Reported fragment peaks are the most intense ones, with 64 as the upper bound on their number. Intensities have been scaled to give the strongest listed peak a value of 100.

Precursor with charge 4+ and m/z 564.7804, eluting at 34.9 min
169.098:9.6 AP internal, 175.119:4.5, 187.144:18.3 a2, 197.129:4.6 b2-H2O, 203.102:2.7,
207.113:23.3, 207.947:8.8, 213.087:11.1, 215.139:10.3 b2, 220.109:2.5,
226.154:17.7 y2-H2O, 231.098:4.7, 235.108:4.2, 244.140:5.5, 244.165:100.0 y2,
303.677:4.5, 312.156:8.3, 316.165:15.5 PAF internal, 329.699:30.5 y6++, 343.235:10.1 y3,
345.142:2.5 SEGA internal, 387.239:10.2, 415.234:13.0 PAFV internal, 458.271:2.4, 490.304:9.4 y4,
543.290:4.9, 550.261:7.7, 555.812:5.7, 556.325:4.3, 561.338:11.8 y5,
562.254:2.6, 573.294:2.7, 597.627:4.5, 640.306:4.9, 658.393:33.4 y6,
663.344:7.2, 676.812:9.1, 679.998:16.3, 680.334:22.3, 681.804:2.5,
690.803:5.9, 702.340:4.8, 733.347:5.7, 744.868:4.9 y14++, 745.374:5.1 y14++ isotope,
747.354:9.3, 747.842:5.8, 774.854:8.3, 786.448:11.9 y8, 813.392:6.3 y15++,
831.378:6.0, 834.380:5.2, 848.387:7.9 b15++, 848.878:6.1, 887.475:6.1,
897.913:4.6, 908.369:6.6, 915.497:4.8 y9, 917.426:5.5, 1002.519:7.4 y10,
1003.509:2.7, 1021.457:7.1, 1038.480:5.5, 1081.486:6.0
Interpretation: ITE[+57.0215]MVHNEDKSEGAPAFVPK (confidence 30%) / ITEMVH[+57.0215]NEDKSEGAPAFVPK (confidence 20%) / ITEM[+57.0215]VHNEDKSEGAPAFVPK (confidence 15%)

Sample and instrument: Organism of origin: Burkholderia sp. H5.7(2011). The sample: strain: SRS-46; genome: SAMN08567954; material: cells; treatment: uranyl nitrate; dose: 1000 µM uranium; time: 1 day; medium: 4 M medium with 0.04% yeast extract. Protease: trypsin. The experiment used Q Exactive as its mass spectrometer.